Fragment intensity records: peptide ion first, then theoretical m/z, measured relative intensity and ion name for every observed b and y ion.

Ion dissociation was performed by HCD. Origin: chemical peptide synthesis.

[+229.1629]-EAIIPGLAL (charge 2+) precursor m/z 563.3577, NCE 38
132.102 14 y1,
203.139 19 y2,
359.213 7 b1,
430.250 28 b2,
470.297 13 y5,
543.334 90 b3,
656.418 100 b4,
753.471 2 b5,
810.492 65 b6,
923.576 6 b7,
994.613 1 b8

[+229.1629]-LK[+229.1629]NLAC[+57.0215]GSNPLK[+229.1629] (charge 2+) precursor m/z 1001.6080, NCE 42
343.254 24 b1,
376.276 100 y1,
489.360 14 y2,
579.857 7 b6 2+,
586.413 72 y3,
608.368 9 b7 2+,
651.884 14 b8 2+,
700.512 26 b2,
708.905 22 b9 2+,
814.555 61 b3,
844.509 8 y6,
927.639 32 b4,
998.676 19 b5,
1004.540 10 y7,
1075.577 10 y8,
1215.728 6 b7,
1302.760 7 b8,
1416.803 18 b9

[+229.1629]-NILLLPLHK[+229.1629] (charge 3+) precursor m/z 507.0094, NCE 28
257.171 44 y2 2+,
313.713 4 y3 2+,
344.213 1 b1,
362.239 100 y4 2+,
376.276 24 y1,
418.781 10 y5 2+,
457.297 6 b2,
513.335 42 y2,
570.381 17 b3,
572.376 5 b8 2+,
626.419 10 y3,
683.465 51 b4,
723.471 34 y4,
796.549 49 b5,
836.556 1 y5,
1006.686 5 b7

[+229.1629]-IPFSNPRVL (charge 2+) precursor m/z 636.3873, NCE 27
231.170 2 y2,
343.254 100 b1,
465.264 3 y8 2+,
484.324 4 y4,
521.306 14 b7 2+,
570.840 11 b8 2+,
587.375 1 b3,
674.407 1 b4,
685.399 2 y6,
788.450 7 b5,
832.468 1 y7,
929.520 61 y8

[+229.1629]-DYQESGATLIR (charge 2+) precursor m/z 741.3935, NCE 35
175.119 96 y1,
288.203 10 y2,
345.197 100 b1,
508.260 23 b2,
636.319 18 b3,
717.425 45 y7,
765.362 30 b4,
852.394 12 b5,
909.415 31 b6,
974.527 23 y9,
980.452 33 b7,
1081.500 45 b8,
1137.590 66 y10,
1194.584 13 b9,
1307.668 20 b10

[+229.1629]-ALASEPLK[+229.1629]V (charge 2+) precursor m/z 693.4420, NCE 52
301.207 100 b1,
414.291 53 b2,
475.344 13 y2,
485.328 36 b3,
572.361 18 b4,
588.428 3 y3,
685.481 6 y4,
701.403 6 b5,
798.456 2 b6

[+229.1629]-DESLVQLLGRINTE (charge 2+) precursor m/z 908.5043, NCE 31
345.197 94 b1,
363.151 11 y3,
474.240 67 b2,
561.272 40 b3,
670.890 94 b10 2+,
674.356 67 b4,
689.358 62 y6,
727.432 32 b11 2+,
773.424 100 b5,
784.454 58 b12 2+,
802.442 39 y7,
834.978 67 b13 2+,
901.483 93 b6,
915.526 45 y8,
1014.567 65 b7,
1043.584 65 y9,
1127.651 42 b8,
1142.653 48 y10,
1255.737 20 y11,
1342.769 60 y12,
1471.812 39 y13

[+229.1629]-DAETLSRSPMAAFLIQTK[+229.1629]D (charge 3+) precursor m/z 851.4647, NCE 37
345.197 36 b1,
416.234 14 b2,
491.303 36 y2,
501.775 43 b7 2+,
545.277 36 b3,
592.350 50 y3,
646.325 14 b4,
659.337 14 b10 2+,
694.856 21 b11 2+,
720.409 71 y4,
730.374 64 b12 2+,
759.409 21 b5,
803.908 100 b13 2+,
833.493 64 y5,
846.441 29 b6,
860.451 79 b14 2+,
916.993 50 b15 2+,
946.577 29 y6,
981.022 29 b16 2+,
1004.559 21 y16 2+,
1069.080 21 y17 2+,
1093.646 29 y7,
1104.598 57 y18 2+,
1164.683 21 y8

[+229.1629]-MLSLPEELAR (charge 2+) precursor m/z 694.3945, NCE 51
175.119 91 y1,
246.156 16 y2,
359.240 21 y3,
361.211 89 b1,
474.295 62 b2,
488.283 16 y4,
561.327 100 b3,
617.325 2 y5,
674.411 35 b4,
714.378 10 y6,
771.464 1 b5,
827.462 2 y7,
900.506 4 b6,
914.494 3 y8,
1027.578 2 y9

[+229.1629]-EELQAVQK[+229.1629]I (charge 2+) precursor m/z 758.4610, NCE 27
359.213 25 b1,
488.255 44 b2,
489.360 22 y2,
601.339 26 b3,
617.418 36 y3,
692.914 100 b8 2+,
716.487 24 y4,
729.398 35 b4,
787.524 33 y5,
800.435 25 b5,
899.504 26 b6,
915.582 20 y6,
1027.562 6 b7,
1028.667 14 y7,
1157.709 12 y8

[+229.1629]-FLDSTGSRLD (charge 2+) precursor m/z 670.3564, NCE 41
247.129 9 y2,
377.239 42 b1,
403.230 4 y3,
490.262 3 y4,
490.323 24 b2,
547.296 41 b8 2+,
603.838 2 b9 2+,
605.350 86 b3,
648.331 11 y6,
692.382 27 b4,
735.363 100 y7,
793.429 18 b5,
850.451 24 b6,
937.483 14 b7,
963.474 19 y9

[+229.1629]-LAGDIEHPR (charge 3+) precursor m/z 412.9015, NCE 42
175.119 50 y1,
205.119 6 y3 2+,
272.172 68 y2,
343.254 36 b1,
409.231 25 y3,
414.291 21 b2,
471.313 27 b3,
538.273 17 y4,
586.340 100 b4,
651.357 3 y5,
699.424 5 b5,
828.466 2 b6,
894.443 1 y8

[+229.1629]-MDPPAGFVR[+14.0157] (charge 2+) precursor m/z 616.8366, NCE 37
189.135 23 y1,
361.211 10 b1,
379.221 2 y7 2+,
476.238 83 b2,
492.293 1 y4,
563.330 1 y5,
573.290 4 b3,
660.383 4 y6,
741.380 3 b5,
757.436 100 y7,
798.402 11 b6,
872.462 2 y8,
945.470 7 b7,
1044.539 2 b8